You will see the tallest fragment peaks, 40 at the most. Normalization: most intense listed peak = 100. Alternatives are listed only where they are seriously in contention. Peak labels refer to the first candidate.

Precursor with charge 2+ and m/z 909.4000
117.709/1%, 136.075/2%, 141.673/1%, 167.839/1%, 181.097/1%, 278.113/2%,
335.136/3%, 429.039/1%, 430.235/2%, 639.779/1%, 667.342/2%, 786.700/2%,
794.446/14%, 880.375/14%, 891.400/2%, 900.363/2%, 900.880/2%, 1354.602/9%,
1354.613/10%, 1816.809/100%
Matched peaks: 136.075: immonium Y, 278.113: b(2), 335.136: b(3), 430.235: y(4), 900.880: p-NH3^2, 1354.613: y(12)
Top hit: YNGEPDSTER(+10.01)NDTSSK(+8.01)
Match confidence: moderate, 75%
Runners-up: none close

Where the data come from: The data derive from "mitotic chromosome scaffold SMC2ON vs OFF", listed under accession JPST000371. The sample was sourced from Gallus gallus. Proteolysis was carried out with trypsin. Acquisition was done on LTQ Orbitrap Velos.